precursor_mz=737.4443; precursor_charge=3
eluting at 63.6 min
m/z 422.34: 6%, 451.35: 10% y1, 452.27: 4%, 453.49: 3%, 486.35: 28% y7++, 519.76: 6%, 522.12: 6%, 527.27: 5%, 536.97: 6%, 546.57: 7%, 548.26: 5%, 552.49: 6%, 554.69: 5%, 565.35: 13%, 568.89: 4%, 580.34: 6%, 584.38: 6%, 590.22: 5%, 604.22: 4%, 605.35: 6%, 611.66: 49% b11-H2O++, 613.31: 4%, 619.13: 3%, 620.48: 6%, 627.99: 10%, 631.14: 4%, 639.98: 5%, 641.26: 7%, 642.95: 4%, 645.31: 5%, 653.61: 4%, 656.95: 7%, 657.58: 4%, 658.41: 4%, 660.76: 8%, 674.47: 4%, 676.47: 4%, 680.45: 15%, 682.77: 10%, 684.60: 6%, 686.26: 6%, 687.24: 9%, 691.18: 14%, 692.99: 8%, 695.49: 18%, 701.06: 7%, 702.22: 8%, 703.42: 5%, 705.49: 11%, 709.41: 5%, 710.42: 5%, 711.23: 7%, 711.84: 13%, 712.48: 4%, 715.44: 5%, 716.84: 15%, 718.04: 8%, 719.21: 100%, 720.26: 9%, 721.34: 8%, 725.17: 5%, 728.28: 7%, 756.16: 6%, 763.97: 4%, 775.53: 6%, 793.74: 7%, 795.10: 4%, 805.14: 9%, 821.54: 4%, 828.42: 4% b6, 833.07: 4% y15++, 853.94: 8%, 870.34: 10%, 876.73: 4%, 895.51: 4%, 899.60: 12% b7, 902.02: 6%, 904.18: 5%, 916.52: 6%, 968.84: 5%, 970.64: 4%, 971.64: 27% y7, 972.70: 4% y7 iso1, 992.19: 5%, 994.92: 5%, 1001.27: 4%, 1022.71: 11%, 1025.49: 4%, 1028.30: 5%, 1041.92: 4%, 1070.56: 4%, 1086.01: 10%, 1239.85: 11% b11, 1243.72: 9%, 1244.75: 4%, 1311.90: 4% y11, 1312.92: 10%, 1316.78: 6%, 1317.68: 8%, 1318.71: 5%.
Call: [TMTpro]-GAIPGQAPGSVPGPGLVK[TMTpro] [very strong, 98%]
PTMs: a TMTpro tag on the N-terminus and a TMTpro tag on K18 | Monoisotopic mass: 2209.3080 Da | Mass error: +1.4 ppm | Explained intensity: 18% | Backbone bonds with an ion: 5 of 17 | Protein match: Dynactin subunit 1 (DCTN1, Q14203) | Protein's organism: Homo sapiens | Observed mass: 2209.311 Da | Order taken from the database: G1-I3, P4-Q6, P8-V11, P12-V17

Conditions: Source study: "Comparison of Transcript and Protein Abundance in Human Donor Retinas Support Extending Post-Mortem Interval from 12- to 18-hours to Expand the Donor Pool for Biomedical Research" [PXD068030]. The biological source of the sample is Homo sapiens. Experimental condition: material: retina (macular punch inferior to fovea); mixed in multiplex: post-mortem interval 12 h and 18 h, 7 donors; fraction: high pH fraction 90% acetonitrile. The peptides result from digestion with trypsin. How were the spectra acquired? On Orbitrap Eclipse, using CID. Low-resolution MS/MS; allow 0.5 m/z on fragment masses.